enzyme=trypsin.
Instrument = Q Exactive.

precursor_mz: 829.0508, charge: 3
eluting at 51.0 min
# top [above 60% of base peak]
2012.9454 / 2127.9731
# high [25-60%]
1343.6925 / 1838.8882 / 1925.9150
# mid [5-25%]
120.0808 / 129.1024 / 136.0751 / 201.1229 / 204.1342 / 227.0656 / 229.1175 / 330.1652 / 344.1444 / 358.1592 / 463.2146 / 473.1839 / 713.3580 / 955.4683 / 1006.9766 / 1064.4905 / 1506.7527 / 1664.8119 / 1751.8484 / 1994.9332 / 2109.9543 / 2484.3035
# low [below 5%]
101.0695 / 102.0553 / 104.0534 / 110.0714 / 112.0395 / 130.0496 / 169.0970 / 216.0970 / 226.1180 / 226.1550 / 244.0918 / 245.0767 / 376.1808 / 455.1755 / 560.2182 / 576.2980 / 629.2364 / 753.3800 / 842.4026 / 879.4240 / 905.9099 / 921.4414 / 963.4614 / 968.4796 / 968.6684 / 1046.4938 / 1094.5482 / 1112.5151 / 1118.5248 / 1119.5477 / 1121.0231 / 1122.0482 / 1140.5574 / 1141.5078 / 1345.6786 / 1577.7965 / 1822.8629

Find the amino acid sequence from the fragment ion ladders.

For the precursor at m/z 829.0508 in charge state 3+, the neutral mass is 2484.131 Da.

Reading from the C-terminal end, the y series starts at water plus a proton (19.018):
y2 204.1342: +185.1164 = a gap, perhaps G + K
y4 376.1808: +172.0466 = a gap, perhaps D + G
y5 463.2146: +87.0338 = S
y6 576.2980: +113.0834 = L/I
y7 713.3580: +137.0600 = H
y8 842.4026: +129.0446 = E
y9 955.4683: +113.0657 = L/I
y(n) 1343.6925: +388.2242 = residues not identified by this step
y(n) 1506.7527: +163.0602 = Y
y(n) 1577.7965: +71.0438 = A
y(n) 1664.8119: +87.0154 = S
y(n) 1751.8484: +87.0365 = S
y(n) 1838.8882: +87.0398 = S
y(n) 1925.9150: +87.0268 = S
y(n) 2012.9454: +87.0304 = S
y(n) 2127.9731: +115.0277 = D
Last y ion to MH+: 357.16 = residues not identified by this step

For the b series, read from the N-terminus and start from a proton (1.007):
b1 130.0496: +129.0423 = possibly E
b2 245.0767: +115.0271 = D
b3 358.1592: +113.0825 = L/I
b4 473.1839: +115.0247 = D
b5 560.2182: +87.0343 = S
b(n) 2109.9543: +1549.7361 = residues not identified by this step

Reading, N- to C-terminus: (129.0423 Da)DLDSSSSSAY(388.2242 Da)LEHLS(172.0466 Da)(185.1164 Da) (unresolved stretches are given as masses). I and L are not distinguished.

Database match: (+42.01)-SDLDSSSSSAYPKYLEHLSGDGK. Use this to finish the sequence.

129.0423: (+42.01)-S, 129.043 by calculation
388.2242: PKY, 388.211 by calculation
172.0466: GD, 172.048 by calculation
185.1164: GK, 185.116 by calculation
Peptide mass: 2484.129 Da (calculated).

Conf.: confident, 99%
Marked peaks: 204.1342 is y2 +GK, 376.1808 is y4 +GD, 463.2146 is y5 +S, 576.2980 is y6 +L, 713.3580 is y7 +H, 842.4026 is y8 +E, 955.4683 is y9 +L, 1343.6925 is y12 +PKY, 1506.7527 is y13 +Y, 1577.7965 is y14 +A, 1664.8119 is y15 +S, 1751.8484 is y16 +S, 1838.8882 is y17 +S, 1925.9150 is y18 +S, 963.4614 is y18++, 2012.9454 is y19 +S, 1006.9766 is y19++, 2127.9731 is y20 +D, 1064.4905 is y20++, 1121.0231 is y21++ +L, 130.0496 is b1 +(+42.01)-S, 245.0767 is b2 +D, 358.1592 is b3 +L, 473.1839 is b4 +D, 560.2182 is b5 +S, 2109.9543 is b19, 1141.5078 is b21++ +GD, 129.1024 is y1-H2O, 1994.9332 is y19-H2O, 1112.5151 is y21-NH3++, 227.0656 is b2-H2O, 455.1755 is b4-H2O, 629.2364 is b6-H2O, 102.0553 is a1, 330.1652 is a3, 201.1229 is int(LS), 226.1550 is int(PK), 229.1175 is int(DL), 344.1444 is int(DLD), 110.0714 is imm(H), 136.0751 is imm(Y)